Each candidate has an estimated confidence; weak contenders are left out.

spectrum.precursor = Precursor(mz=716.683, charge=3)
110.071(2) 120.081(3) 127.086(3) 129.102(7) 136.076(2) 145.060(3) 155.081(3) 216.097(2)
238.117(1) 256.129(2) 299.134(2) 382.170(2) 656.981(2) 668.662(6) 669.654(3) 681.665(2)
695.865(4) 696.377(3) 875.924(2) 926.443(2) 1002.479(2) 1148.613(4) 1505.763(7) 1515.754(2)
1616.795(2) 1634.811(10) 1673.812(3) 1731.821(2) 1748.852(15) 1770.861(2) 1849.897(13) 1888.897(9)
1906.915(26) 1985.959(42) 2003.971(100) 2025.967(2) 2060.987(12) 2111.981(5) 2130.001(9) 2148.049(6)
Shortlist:
* SGPGTNEDLEQRQFNKLGSA	90%
Modified residues: none | Theoretical neutral mass: 2147.0243 Da | Explained intensity: 83% | Cleavages seen: 8 of 19 | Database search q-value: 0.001 | Protein: Gastrin (Gast, P48757) | Position in protein: 34-53 | Species: Mus musculus | Measured neutral mass: 2147.027 Da
Fragment matches: y(10) = 1148.613 | y(13) +DLE = 1505.763 | y(14) +E = 1634.811 | y(15) +N = 1748.852 | y(16) +T = 1849.897 | y(17) +G = 1906.915 | y(18) +P = 2003.971 | y(18)^2+ = 1002.479 | y(18)^3+ = 668.662 | y(19) +G = 2060.987 | b(2) +SG = 145.060 | b(4) +PG = 299.134 | y(3)-H2O = 216.097 | y(14)-H2O = 1616.795 | y(15)-NH3 = 1731.821 | y(17)-H2O = 1888.897 | y(18)-H2O = 1985.959 | b(5)-H2O = 382.170 | GP-CO internal = 127.086 | GP internal = 155.081 | PGT-H2O internal = 238.117 | PGT internal = 256.129 | imm F = 120.081

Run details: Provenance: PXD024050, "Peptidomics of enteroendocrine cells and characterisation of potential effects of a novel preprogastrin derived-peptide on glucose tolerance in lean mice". Species of origin: Mus musculus. Enzyme field: none; sample not digested. These spectra were measured on Q Exactive.